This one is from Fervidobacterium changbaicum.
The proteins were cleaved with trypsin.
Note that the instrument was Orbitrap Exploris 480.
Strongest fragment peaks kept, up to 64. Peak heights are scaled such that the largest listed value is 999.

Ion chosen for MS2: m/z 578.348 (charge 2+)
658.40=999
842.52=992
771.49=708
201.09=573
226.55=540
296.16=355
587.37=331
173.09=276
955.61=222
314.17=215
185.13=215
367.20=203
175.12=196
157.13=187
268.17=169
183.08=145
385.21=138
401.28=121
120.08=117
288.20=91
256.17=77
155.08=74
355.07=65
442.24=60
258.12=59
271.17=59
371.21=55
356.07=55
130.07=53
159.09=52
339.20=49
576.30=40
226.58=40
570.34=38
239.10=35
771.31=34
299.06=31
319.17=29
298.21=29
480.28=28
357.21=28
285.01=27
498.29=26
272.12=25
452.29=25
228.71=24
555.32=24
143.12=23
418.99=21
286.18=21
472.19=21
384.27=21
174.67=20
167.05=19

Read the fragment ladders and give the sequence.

The precursor appears at m/z 578.348 with charge 2+; its neutral mass is 1154.681 Da.

y ions in order from the C-terminus, measured from water plus a proton (19.018):
y1 175.12: +156.10 = R
y2 288.20: +113.08 = L/I
y3 401.28: +113.08 = L/I
y4 587.37: +186.09 = W
y5 658.40: +71.03 = A
y6 771.49: +113.09 = L/I
y7 842.52: +71.03 = A
y8 955.61: +113.09 = L/I
MH+ exceeds the last y ion by 200.08, corresponding to maybe A + E; order not shown

The b ladder begins at 1.007 (a proton) and is read from the N-terminus:
b2 201.09: +200.08 = maybe A + E; order not shown
b3 314.17: +113.08 = L/I
b4 385.21: +71.04 = A
b5 498.29: +113.08 = L/I

Partial sequence: [200.08]LALAWLLR. Mass does not tell L from I, so L stands for either.

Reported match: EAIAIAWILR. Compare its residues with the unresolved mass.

- EA: calculated 200.080, observed 200.08
Whole peptide: calculated 1154.681 Da, measured 1154.681.

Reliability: confident
Peak labels:
- 658.40: y5
- 842.52: y7
- 771.49: y6
- 201.09: b2
- 296.16: b3-H2O
- 587.37: y4
- 173.09: a2
- 955.61: y8
- 314.17: b3
- 185.13: AI internal
- 367.20: b4-H2O
- 175.12: y1
- 157.13: AI-CO internal
- 183.08: b2-H2O
- 385.21: b4
- 401.28: y3
- 288.20: y2
- 256.17: AIA internal
- 258.12: AW internal
- 271.17: y2-NH3
- 371.21: IAW internal
- 159.09: imm W
- 570.34: y4-NH3
- 298.21: IAI internal
- 480.28: b5-H2O
- 357.21: a4
- 498.29: b5
- 286.18: a3